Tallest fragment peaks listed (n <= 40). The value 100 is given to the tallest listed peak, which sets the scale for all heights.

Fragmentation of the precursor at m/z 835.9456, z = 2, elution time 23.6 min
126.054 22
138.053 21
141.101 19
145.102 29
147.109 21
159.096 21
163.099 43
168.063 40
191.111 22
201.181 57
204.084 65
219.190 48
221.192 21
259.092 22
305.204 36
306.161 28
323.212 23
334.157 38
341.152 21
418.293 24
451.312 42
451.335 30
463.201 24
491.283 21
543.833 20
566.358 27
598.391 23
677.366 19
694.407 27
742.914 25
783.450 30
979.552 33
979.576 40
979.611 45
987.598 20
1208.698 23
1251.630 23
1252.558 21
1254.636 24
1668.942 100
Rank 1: FWETQPVGQFK[+304.2054]
Conf.: almost certain, 99%
Alternative assignments: none
PTMs: an iTRAQ 8-plex tag on K11
Backbone bonds with an ion: 5 of 10
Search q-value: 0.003
Stretches of unproven order: F1-W2, T4-Q5, P6-Q9
Explained peaks:
126.054 22 ?
138.053 21 ?
141.101 19 ?
145.102 29 ?
147.109 21 ?
159.096 21 ?
163.099 43 ?
168.063 40 ?
191.111 22 ?
201.181 57 ?
204.084 65 ?
219.190 48 ?
221.192 21 ?
259.092 22 ?
305.204 36 ?
306.161 28 a2
323.212 23 ?
334.157 38 b2
341.152 21 ?
418.293 24 ?
451.312 42 y1
451.335 30 ?
463.201 24 b3
491.283 21 ?
543.833 20 ?
566.358 27 ?
598.391 23 y2
677.366 19 ?
694.407 27 ?
742.914 25 ?
783.450 30 ?
979.552 33 ?
979.576 40 y6
979.611 45 ?
987.598 20 ?
1208.698 23 y8
1251.630 23 ?
1252.558 21 ?
1254.636 24 ?
1668.942 100 ?

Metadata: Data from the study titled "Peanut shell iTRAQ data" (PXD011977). Species sampled: Arachis hypogaea. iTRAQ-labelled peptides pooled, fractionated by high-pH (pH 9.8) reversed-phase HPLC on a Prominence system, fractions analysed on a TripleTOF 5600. Sample details: run type: fraction series; material: shell; extract: high-pH reversed-phase peptide fraction; itraq channels: mixed treatment conditions. Proteins were digested with trypsin. Note that the instrument was TripleTOF 5600.